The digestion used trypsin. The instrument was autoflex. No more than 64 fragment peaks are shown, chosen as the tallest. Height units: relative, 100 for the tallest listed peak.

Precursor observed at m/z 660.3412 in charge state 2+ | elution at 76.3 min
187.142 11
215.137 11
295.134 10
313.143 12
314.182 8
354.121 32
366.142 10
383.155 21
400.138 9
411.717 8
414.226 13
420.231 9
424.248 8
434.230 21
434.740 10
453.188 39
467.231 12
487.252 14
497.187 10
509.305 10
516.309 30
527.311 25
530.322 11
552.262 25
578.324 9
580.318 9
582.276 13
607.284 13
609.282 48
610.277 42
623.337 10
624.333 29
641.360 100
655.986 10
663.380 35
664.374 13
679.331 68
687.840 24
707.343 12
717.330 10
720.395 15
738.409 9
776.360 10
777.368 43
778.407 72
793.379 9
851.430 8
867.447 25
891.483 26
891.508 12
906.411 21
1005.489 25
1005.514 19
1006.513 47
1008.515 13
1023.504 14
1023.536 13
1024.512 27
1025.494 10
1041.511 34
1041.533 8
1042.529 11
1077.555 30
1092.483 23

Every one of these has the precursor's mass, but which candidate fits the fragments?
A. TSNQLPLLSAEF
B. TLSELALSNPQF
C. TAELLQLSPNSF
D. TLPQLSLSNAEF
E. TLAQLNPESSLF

Candidate E: TLAQLNPESSLF. Matched b and y ions by option: 1 for A, 1 for B, 0 for C, 3 for D and 9 for E.

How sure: 99%
Peak annotations: {"641.360": "b6", "679.331": "y6", "1041.511": "b10", "624.333": "b6-NH3", "1024.512": "b10-NH3", "527.311": "b5", "867.447": "b8", "720.395": "b7-H2O", "1023.504": "b10-H2O", "414.226": "b4", "582.276": "y5", "215.137": "b2", "187.142": "a2", "509.305": "b5-H2O", "776.360": "y7-NH3", "623.337": "b6-H2O", "793.379": "y7", "738.409": "b7"}